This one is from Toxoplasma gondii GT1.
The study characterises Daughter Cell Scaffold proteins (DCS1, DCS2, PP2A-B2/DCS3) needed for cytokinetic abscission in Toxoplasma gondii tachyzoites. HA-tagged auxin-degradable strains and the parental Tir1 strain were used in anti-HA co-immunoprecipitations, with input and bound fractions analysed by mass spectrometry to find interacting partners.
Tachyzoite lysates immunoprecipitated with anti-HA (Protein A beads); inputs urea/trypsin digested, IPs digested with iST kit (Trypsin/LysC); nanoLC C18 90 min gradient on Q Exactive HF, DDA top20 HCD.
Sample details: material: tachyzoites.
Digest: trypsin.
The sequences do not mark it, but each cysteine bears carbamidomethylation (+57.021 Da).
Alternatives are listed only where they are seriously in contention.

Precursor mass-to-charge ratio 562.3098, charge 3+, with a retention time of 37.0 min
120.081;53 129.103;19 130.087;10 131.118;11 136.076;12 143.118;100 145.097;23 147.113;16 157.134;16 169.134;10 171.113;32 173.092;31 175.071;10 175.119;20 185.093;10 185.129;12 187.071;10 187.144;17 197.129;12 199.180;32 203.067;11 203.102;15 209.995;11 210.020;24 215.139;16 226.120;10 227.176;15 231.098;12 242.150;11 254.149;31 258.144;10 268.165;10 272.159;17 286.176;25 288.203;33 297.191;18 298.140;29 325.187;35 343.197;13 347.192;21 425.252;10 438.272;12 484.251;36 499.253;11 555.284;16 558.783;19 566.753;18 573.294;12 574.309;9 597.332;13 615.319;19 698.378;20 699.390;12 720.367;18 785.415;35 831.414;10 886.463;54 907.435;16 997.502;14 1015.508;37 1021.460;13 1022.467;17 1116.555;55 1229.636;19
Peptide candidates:
1) GLTAILTETSTLHAEK - 99%
Mods: none; Molecular formula: C73H125N19O26; Monoisotopic mass: 1683.9043 Da; Matched intensity: 67%; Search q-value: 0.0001; Source protein: Citrate synthase (TGGT1_268890, S7V4M3); Protein positions: 155-170
Matched peaks:
| m/z | ion |
|---|---|
| 143.12 | a2 |
| 1116.56 | y10 |
| 886.46 | y8 |
| 1015.51 | y9 |
| 484.25 | y4 |
| 325.19 | b4-H2O |
| 785.42 | y7 |
| 199.18 | int. IL-CO |
| 171.11 | b2 |
| 173.09 | int. TA |
| 254.15 | b3-H2O |
| 286.18 | int. LTA |
| 145.10 | int. TA-CO |
| 347.19 | y3 |
| 698.38 | y6 |
| 129.10 | y1-H2O |
| 615.32 | y11(2+) |
| 1229.64 | y11 |
| 558.78 | y10(2+) |
| 272.16 | b3 |
| 187.14 | int. LT-CO |
| 157.13 | int. AI-CO |
| 215.14 | int. LT |
| 147.11 | y1 |
| 203.10 | int. TE-CO |
| 227.18 | int. IL |
| 997.50 | y9-H2O |
| 343.20 | b4 |
| 597.33 | y5 |
| 438.27 | b5-H2O |
| 185.13 | int. AI |
| 197.13 | int. LT-H2O |
| 231.10 | int. TE |
| 499.25 | y9-H2O(2+) |
| 268.17 | int. LTA-H2O |
| 258.14 | y2-H2O |
| 130.09 | y1-NH3 |